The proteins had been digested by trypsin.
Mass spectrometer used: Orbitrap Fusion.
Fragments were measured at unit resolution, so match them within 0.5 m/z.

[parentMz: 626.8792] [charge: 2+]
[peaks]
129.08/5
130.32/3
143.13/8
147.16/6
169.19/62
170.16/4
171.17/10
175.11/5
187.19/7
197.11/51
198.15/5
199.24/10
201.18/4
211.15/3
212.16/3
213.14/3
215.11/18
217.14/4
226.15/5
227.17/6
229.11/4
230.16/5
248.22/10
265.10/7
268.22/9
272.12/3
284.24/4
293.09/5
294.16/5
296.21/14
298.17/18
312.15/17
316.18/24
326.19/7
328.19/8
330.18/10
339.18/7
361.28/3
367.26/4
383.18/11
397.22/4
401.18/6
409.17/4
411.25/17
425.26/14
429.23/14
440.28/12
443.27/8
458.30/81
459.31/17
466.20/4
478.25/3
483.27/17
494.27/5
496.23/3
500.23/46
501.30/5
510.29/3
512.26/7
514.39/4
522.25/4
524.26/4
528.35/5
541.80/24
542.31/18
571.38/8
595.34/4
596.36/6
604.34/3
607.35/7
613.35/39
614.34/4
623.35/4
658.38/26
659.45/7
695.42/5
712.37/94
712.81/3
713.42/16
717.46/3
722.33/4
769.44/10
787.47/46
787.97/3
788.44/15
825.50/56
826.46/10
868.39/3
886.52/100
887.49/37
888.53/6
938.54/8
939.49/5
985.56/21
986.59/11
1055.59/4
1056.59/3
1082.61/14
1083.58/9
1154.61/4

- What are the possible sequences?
    VAPVVESLPLTK | 99%

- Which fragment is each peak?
  147.16 y1 +K
248.22 y2 +T
361.28 y3 +L
458.30 y4 +P
571.38 y5 +L
658.38 y6 +S
330.18 y6^2+
787.47 y7 +E
886.52 y8 +V
985.56 y9 +V
1082.61 y10 +P
541.80 y10^2+
171.17 b2 +VA
268.22 b3 +P
367.26 b4 +V
466.20 b5 +V
595.34 b6 +E
129.08 y1-H2O
230.16 y2-H2O
440.28 y4-H2O
769.44 y7-H2O
143.13 a2
339.18 a4
459.31 y4 iso1
659.45 y6 iso1
887.49 y8 iso1
986.59 y9 iso1
1083.58 y10 iso1

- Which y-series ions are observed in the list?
  y1, y2, y3, y4, y5, y6, y7, y8, y9 and y10.

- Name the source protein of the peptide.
  demethylphylloquinone reductase (Tery_3661, Q10YF1), residues 253 to 264.

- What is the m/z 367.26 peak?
  The peak at m/z 367.26 is b4: the first 4 residues (VAPV), charge 1+.

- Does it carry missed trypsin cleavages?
  No missed sites.